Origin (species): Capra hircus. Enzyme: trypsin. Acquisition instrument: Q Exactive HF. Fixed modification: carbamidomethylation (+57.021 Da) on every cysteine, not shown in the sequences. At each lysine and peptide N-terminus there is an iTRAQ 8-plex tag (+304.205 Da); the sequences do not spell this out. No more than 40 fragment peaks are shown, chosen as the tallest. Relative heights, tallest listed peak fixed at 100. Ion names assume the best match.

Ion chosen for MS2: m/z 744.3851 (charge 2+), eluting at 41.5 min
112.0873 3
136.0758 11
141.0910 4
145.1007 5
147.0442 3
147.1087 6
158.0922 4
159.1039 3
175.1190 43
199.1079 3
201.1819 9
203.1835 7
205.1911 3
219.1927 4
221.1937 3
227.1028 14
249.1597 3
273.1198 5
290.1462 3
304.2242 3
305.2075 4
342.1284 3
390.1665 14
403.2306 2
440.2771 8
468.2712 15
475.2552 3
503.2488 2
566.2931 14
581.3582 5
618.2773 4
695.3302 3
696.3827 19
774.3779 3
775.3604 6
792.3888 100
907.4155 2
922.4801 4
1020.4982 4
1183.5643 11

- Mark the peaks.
  175.1190 y1 +R
290.1462 y2 +D
403.2306 y3 +I
566.2931 y4 +Y
695.3302 y5 +E
792.3888 y6 +P
907.4155 y7 +D
1020.4982 y8 +L
468.2712 b1 +Y
581.3582 b2 +L
696.3827 b3 +D
922.4801 b5 +PE
158.0922 y1-NH3
273.1198 y2-NH3
774.3779 y6-H2O
775.3604 y6-NH3
440.2771 a1
199.1079 PE-CO internal
227.1028 PE internal
342.1284 DPE internal
390.1665 PEY internal
503.2488 PEYI internal
618.2773 PEYID internal
112.0873 imm(R-NH3)
136.0758 imm(Y)

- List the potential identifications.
  1. YLDPEYIDR (99%)

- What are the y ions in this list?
  y1, y2, y3, y4, y5, y6, y7 and y8.